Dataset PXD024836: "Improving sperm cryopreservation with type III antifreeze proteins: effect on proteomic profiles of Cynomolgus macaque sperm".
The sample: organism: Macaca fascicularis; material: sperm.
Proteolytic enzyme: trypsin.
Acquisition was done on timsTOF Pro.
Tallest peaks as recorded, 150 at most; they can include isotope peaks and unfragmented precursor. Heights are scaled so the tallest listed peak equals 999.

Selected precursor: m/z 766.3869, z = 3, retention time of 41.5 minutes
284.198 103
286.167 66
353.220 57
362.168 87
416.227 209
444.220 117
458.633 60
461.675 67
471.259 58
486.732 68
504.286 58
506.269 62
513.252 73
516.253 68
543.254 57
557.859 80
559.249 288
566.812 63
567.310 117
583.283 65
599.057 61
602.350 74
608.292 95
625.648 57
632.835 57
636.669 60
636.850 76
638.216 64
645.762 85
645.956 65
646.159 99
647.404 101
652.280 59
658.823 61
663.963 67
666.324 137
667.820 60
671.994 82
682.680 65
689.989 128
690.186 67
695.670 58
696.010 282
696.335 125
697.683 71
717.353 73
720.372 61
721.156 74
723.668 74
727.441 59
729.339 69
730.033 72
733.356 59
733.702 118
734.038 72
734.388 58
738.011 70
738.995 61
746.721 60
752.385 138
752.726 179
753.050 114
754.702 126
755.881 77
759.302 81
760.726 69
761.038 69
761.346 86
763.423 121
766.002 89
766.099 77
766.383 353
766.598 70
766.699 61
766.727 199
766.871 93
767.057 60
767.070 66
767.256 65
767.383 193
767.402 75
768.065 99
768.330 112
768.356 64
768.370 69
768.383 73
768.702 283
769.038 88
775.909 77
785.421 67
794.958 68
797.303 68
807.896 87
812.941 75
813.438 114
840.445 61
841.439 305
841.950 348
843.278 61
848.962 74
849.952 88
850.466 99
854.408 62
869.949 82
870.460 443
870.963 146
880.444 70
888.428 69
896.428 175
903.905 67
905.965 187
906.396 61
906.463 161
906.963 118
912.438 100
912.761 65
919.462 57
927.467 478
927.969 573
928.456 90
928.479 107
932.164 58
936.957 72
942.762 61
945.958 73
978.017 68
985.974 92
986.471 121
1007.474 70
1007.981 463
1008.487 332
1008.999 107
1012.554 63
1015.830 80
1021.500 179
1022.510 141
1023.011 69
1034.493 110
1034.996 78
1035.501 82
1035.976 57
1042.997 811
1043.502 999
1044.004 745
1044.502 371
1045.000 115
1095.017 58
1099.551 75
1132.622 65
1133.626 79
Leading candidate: VIAC(cam)DGGGGALGHPK(carb)VYINLDK
ID confidence: less likely
Peak assignments: b3 (284.198), a4 (416.227), b4 (444.220), y4-H2O (471.259), b5 (559.249), y9²⁺ (566.812), b13²⁺ (583.283), y5 (602.350), y19³⁺ (671.994), y20³⁺ (695.670), b15²⁺ (717.353), precursor-NH3³⁺ (760.726), precursor³⁺ (766.383), y14-NH3²⁺ (775.909), y15²⁺ (812.941), y15²⁺ iso1 (813.438), y16²⁺ (841.439), y17²⁺ (869.949), b18-NH3²⁺ (896.428), y18²⁺ (927.467), y18²⁺ iso1 (927.969), y18²⁺ iso2 (928.479), y19²⁺ (1007.474), y20-NH3²⁺ (1034.493), y20-NH3²⁺ iso1 (1034.996), y20-NH3²⁺ iso2 (1035.501), y20²⁺ (1042.997), y20²⁺ iso1 (1043.502), y20²⁺ iso2 (1044.004), y20²⁺ iso3 (1044.502), y21²⁺ (1099.551), y9 (1132.622), y9 iso1 (1133.626)